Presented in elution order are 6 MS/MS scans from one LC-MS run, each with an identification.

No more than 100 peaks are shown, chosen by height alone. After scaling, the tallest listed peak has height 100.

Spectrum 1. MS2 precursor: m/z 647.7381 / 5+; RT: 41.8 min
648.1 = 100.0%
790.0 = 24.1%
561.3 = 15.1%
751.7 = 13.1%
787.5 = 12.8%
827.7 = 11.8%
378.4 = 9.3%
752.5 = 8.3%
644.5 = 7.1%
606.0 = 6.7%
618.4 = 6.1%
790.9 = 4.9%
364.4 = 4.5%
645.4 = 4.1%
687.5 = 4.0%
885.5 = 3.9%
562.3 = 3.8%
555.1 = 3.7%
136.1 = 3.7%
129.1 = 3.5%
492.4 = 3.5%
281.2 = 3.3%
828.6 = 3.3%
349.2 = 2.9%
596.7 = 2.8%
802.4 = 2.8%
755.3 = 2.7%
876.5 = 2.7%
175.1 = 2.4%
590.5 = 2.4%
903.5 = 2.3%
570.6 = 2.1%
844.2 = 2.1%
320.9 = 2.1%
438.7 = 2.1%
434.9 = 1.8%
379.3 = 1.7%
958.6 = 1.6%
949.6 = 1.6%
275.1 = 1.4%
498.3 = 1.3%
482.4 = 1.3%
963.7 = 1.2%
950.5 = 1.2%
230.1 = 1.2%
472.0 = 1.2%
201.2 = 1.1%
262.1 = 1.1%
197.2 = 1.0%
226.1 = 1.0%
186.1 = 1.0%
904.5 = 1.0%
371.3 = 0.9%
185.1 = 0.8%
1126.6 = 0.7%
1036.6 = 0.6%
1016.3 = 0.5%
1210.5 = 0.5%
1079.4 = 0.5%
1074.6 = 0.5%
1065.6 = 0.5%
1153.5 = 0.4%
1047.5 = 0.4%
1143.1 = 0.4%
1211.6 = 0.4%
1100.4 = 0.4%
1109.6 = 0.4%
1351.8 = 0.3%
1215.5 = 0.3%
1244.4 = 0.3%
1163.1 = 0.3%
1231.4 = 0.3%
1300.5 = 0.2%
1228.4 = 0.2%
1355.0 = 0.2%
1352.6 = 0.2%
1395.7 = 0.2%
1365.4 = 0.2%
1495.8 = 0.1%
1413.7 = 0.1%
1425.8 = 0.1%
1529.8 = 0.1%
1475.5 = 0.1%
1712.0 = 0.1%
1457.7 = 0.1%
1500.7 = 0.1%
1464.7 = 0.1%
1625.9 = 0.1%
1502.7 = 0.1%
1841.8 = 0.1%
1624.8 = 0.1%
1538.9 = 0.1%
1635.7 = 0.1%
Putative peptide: RGLAYGHIDTVVARDSEEEGAGPVDRLPVR (very likely)
Calculated monoisotopic mass: 3233.6541 Da
Error: -0.0 ppm
Bond coverage: 9 of 29
Protein's organism: Mus musculus
Observed mass: 3233.654 Da
Marked peaks: a1+ 129.1, Imm-Y 136.1, y1+ 175.1, b2-NH3+ 197.2, b5++ 281.2, y5++ 320.9, y3+ 371.3, b7++ or y6++ 378.4, b8++ 434.9, b9++ 492.4, b5+ 561.3, b5+ isotope 562.3, b6+ 618.4, prec-H2O^5 644.5, y21+++ 751.7, y22+++ 790.0, y23+++ or b24+++ 827.7, y10+ 1079.4, y21++ 1126.6, b16+ 1712.0

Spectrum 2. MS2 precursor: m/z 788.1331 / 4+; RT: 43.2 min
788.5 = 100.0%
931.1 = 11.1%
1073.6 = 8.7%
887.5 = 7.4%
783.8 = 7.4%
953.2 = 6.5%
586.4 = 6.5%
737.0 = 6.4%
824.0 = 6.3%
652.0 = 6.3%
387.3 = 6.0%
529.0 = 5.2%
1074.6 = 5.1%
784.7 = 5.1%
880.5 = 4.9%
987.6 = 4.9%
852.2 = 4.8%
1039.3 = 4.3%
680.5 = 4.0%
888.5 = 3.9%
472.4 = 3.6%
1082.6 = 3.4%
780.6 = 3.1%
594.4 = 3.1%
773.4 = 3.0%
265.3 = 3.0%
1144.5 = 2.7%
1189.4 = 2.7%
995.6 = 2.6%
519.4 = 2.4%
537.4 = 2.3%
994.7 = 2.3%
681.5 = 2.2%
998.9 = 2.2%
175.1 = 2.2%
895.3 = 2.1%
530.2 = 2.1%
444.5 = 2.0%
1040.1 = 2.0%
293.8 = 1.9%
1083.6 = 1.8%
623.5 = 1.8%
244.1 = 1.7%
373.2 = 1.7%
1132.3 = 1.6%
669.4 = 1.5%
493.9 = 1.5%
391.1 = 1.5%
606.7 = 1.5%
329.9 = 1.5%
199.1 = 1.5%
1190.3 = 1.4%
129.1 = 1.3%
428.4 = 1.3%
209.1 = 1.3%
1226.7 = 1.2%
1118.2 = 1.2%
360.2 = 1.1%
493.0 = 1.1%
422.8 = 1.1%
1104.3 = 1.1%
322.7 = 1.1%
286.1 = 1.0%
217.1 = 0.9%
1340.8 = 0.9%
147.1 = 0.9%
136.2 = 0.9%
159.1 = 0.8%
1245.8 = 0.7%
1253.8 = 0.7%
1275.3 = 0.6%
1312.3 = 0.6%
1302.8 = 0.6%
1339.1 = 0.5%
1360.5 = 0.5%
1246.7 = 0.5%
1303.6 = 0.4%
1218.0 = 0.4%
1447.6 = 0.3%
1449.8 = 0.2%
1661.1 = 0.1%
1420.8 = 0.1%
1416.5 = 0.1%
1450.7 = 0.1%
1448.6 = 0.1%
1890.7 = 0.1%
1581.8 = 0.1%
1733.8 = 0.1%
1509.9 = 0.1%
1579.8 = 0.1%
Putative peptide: RRTDEDAVLMDGLTESDTASVNENGLGKR (near certain)
Calculated monoisotopic mass: 3148.5055 Da
Error: -0.7 ppm
Bond coverage: 21 of 28
Protein's organism: Mus musculus
Observed mass: 3148.503 Da
Marked peaks: a1+ 129.1, y1+ 175.1, b4++ 265.3, y2-NH3+ 286.1, y6++ 322.7, b5++ 329.9, y3+ 360.2, b7++ 422.8, y8++ 444.5, b8++ 472.4, y9++ 493.9, b9++ 529.0, y10++ 537.4, b10++ 594.4, y12++ 623.5, b11++ 652.0, b18+++ 669.4, b12++ 680.5, b13++ 737.0, prec-H2O++++ 783.8, b15++ 852.2, y8+ 887.5, y8+ isotope 888.5, b26+++ 931.1, b17++ 953.2, b18-H2O++ 994.7, y28+++ 998.9, b19++ 1039.3, y10+ 1073.6, y10+ isotope 1074.6, b20++ 1082.6, y21++ 1104.3, b21++ 1132.3, y11+ 1144.5, y12+ 1245.8, y12+ isotope 1246.7, b23++ 1253.8, b25++ 1339.1, y13+ 1360.5, y14+ 1447.6, y14+ isotope 1448.6

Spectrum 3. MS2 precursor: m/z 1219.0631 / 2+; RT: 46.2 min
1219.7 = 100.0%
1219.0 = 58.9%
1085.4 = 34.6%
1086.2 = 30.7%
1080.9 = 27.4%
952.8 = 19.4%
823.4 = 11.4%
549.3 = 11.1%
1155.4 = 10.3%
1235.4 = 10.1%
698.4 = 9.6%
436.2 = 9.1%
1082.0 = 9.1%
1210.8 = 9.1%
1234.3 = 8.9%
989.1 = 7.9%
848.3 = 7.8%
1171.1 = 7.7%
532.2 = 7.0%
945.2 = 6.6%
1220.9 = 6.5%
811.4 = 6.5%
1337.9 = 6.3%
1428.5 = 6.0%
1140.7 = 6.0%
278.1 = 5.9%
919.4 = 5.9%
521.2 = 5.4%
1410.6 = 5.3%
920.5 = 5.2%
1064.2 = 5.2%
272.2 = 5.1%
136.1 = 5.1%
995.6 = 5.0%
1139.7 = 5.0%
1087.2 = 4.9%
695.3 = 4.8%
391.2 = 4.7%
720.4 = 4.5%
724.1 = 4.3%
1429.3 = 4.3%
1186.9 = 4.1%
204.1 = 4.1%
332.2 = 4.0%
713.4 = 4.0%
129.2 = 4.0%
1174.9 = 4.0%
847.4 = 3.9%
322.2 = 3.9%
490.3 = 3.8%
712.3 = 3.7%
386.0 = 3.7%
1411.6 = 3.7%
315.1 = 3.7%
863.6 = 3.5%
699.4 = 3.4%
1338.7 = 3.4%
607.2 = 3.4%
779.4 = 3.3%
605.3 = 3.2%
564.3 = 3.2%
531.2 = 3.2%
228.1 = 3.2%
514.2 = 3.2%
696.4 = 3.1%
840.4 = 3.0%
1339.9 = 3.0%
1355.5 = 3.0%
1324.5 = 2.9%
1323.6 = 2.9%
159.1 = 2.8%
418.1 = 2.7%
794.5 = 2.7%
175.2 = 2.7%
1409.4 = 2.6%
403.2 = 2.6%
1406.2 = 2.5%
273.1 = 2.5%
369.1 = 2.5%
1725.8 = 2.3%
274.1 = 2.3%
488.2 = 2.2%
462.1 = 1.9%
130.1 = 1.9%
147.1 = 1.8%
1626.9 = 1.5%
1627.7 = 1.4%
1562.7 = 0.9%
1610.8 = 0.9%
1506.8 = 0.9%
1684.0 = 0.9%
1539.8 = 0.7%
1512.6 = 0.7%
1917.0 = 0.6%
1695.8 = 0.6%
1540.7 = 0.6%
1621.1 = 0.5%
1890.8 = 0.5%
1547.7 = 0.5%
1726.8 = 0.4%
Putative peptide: SAYNIYVSESFQEAKDDSAQGK (near certain)
Calculated monoisotopic mass: 2436.1081 Da
Error: +1.4 ppm
Bond coverage: 18 of 21
Protein's organism: Mus musculus
Observed mass: 2436.112 Da
Marked peaks: y1-H2O+ 129.2, Imm-Y 136.1, y1+ 147.1, b2+ 159.1, y2+ 204.1, y3-NH3+ 315.1, b3+ 322.2, y3+ 332.2, y4+ 403.2, b4-H2O+ 418.1, b4+ 436.2, y5+ 490.3, a5+ 521.2, b5-H2O+ 531.2, b5-NH3+ 532.2, b5+ 549.3, y6+ 605.3, b6-NH3+ 695.3, b6+ 712.3, y7+ 720.4, b7-NH3+ 794.5, b7+ 811.4, y8+ 848.3, y16++ 863.6, y9+ 919.4, y17++ 945.2, y12+ 1323.6, y12+ isotope 1324.5, y13+ 1410.6, y13+ isotope 1411.6, y14+ 1539.8, y14+ isotope 1540.7, y15+ 1626.9, y15+ isotope 1627.7, y16+ 1725.8, y16+ isotope 1726.8

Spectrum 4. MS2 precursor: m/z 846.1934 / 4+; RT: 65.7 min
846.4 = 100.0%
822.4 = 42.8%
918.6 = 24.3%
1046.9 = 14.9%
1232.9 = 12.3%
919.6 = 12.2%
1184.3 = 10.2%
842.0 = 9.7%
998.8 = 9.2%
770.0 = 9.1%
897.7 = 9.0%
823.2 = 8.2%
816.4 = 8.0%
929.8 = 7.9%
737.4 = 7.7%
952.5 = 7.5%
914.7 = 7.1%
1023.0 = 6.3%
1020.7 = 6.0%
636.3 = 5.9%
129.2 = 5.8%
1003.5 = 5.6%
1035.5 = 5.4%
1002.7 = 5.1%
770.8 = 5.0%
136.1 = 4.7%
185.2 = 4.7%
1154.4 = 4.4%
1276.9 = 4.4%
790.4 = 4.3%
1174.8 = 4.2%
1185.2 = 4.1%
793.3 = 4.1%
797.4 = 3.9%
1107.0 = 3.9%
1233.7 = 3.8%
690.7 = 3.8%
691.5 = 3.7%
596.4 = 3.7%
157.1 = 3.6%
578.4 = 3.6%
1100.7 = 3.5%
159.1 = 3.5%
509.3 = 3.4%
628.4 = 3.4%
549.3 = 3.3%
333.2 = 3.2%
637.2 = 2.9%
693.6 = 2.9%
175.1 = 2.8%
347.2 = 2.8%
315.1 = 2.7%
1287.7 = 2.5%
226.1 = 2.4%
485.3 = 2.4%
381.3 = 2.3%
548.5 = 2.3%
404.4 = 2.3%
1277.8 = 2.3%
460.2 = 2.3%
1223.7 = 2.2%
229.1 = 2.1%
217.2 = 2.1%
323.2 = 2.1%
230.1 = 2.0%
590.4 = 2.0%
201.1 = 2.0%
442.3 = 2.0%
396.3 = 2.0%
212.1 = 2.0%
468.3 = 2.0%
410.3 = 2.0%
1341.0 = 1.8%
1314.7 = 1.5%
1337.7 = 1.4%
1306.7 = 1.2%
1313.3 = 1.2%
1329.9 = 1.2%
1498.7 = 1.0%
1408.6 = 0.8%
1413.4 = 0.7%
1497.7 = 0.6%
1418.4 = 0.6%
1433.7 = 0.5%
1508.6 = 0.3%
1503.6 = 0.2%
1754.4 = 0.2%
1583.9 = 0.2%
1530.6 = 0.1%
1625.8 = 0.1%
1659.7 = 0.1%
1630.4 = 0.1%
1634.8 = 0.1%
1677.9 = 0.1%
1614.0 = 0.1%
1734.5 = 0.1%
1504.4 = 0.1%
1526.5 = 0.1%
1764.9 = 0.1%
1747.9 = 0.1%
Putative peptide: KLGPISPPQPPSVSAWNKPLTSFGSATSSEGTR (near certain)
Calculated monoisotopic mass: 3380.7365 Da
Error: +2.4 ppm
Bond coverage: 12 of 32
Protein's organism: Mus musculus
Observed mass: 3380.744 Da
Marked peaks: y1-H2O+ 157.1, Imm-W 159.1, y1+ 175.1, y3-H2O+ 315.1, y3+ 333.2, b7++ 347.2, b4+ 396.3, b5+ 509.3, y5+ 549.3, b6-H2O+ 578.4, b6+ 596.4, y6+ 636.3, y6+ isotope 637.2, y7+ 737.4, b16++ or y24+++ 822.4, prec-H2O++++ 842.0, b9+ 918.6, b9+ isotope 919.6, y27+++ 929.8, y10+ 952.5, y19++ or b10-NH3+ 998.8, y23++ 1184.3, y24-H2O++ 1223.7, y24++ 1232.9

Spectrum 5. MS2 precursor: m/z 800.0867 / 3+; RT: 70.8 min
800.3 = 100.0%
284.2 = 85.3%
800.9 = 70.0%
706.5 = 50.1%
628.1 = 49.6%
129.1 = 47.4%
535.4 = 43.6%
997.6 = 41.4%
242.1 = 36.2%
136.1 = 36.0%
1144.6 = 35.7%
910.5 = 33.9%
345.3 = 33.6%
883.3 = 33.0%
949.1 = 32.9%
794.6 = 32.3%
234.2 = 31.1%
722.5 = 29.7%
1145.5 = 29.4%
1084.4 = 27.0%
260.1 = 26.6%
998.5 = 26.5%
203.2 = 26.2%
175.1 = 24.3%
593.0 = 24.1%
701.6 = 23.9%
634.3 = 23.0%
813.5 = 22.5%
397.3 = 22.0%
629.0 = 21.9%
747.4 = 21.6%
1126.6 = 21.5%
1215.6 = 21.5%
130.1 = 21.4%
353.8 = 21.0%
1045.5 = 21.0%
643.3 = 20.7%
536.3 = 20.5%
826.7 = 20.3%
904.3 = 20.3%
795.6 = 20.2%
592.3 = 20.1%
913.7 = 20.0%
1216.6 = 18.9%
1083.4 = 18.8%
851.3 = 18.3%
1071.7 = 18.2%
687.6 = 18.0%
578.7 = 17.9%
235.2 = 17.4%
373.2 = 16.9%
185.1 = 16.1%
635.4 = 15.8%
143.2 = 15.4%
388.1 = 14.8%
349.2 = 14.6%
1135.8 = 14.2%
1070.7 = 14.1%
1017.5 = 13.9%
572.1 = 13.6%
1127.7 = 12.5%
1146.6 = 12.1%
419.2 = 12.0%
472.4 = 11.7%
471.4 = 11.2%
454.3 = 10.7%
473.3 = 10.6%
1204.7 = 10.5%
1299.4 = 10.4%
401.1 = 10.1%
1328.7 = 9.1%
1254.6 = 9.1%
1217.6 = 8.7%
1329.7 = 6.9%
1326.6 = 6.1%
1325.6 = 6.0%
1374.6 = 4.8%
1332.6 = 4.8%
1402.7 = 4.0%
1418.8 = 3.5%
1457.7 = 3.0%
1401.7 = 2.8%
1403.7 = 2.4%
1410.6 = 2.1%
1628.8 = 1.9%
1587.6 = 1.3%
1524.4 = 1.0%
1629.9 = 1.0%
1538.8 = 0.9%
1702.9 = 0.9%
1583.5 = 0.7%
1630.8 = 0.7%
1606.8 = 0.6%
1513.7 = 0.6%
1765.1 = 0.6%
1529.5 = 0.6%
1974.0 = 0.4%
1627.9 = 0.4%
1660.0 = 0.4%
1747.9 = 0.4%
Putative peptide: KETFHGLKELAFSYLVWDSK (near certain)
Calculated monoisotopic mass: 2397.2369 Da
Error: +0.6 ppm
Bond coverage: 14 of 19
Protein's organism: Mus musculus
Observed mass: 2397.238 Da
Marked peaks: y1-H2O+ 129.1, Imm-Y 136.1, y3++ 175.1, y2+ 234.2, y3+ 349.2, b11+++ 419.2, b8++ 471.4, y4+ 535.4, y4+ isotope 536.3, b10++ 592.3, b11++ 628.1, y5+ 634.3, b5+ 643.3, b12++ 701.6, b18+++ 722.5, y6+ 747.4, b7+ 813.5, b14++ 826.7, b15++ 883.3, y7+ 910.5, y8+ 997.6, y8+ isotope 998.5, b9+ 1070.7, b18++ 1083.4, b19++ or y9-H2O+ 1126.6, y19++ 1135.8, y9+ 1144.6, y9+ isotope 1145.5, y10+ 1215.6, y10+ isotope 1216.6, b11+ 1254.6, y11+ 1328.7, y11+ isotope 1329.7, b12+ 1401.7, y12+ 1457.7, b15+ 1765.1

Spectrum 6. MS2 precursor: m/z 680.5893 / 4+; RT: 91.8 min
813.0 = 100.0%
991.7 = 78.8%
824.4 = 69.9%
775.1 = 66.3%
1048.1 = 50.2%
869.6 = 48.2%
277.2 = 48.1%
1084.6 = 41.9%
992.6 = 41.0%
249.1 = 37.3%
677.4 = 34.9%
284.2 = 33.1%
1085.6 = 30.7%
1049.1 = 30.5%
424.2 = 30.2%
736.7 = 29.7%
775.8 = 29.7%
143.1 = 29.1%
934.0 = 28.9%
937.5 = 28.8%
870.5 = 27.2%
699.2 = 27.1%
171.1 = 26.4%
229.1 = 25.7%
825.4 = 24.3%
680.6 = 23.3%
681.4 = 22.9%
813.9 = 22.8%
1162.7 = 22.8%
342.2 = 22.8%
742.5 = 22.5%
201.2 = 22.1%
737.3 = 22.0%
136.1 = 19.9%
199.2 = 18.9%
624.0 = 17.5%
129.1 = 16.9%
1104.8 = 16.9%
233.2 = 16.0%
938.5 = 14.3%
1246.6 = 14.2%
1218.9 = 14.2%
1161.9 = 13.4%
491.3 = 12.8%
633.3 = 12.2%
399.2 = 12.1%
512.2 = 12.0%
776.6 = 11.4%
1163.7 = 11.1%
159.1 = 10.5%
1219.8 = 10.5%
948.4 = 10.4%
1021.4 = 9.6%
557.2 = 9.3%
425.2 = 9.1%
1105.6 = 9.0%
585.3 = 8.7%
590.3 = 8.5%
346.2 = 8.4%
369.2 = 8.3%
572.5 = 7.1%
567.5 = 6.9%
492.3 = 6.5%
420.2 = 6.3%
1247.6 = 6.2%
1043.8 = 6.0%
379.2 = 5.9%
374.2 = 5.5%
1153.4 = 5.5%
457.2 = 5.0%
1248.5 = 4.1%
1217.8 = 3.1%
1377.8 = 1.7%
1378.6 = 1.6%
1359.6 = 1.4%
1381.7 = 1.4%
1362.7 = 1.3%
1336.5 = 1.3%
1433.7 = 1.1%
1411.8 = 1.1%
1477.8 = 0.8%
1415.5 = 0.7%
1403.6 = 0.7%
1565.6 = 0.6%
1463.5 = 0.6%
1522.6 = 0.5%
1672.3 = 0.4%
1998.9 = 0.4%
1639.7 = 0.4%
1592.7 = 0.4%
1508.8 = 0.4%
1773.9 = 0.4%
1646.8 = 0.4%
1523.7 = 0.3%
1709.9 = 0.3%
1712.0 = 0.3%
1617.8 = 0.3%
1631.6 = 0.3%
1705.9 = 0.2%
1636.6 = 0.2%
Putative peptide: LGILDLLDEECKMPKGTDDTWAQK (near certain)
Calculated monoisotopic mass: 2718.3245 Da
Error: +1.3 ppm
Bond coverage: 11 of 23
Protein's organism: Mus musculus
Observed mass: 2718.328 Da
Marked peaks: y1-H2O+ 129.1, a2+ 143.1, Imm-W 159.1, b2+ 171.1, b4++ 199.2, b3+ 284.2, y3+ 346.2, a4+ 369.2, b4-H2O+ 379.2, b5+ 512.2, y11++ 624.0, y5+ 633.3, y18+++ 699.2, b13++ 737.3, y20+++ 775.1, y21+++ 813.0, y15++ or y23+++ 869.6, y16++ 934.0, y17++ 991.7, y9+ 1021.4, b19++ 1043.8, y18++ 1048.1, y19++ 1104.8, y20++ 1161.9, y21++ 1218.9, y11+ 1246.6, y11+ isotope 1247.6

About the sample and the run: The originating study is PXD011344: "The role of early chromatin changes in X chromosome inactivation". The biological source of the sample is Mus musculus. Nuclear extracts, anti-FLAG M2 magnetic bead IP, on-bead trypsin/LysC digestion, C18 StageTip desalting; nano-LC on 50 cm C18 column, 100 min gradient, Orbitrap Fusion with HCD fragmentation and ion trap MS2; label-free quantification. Sample details: strain: TX1072 female embryonic stem cell line or derived clone; material: embryonic stem cell nuclear extract; extract: anti-FLAG immunoprecipitation, on-bead digest. Enzyme used for proteolysis: trypsin. Fragmentation by HCD; spectra measured on Orbitrap Fusion. Fragments were measured at unit resolution, so match them within 0.5 m/z.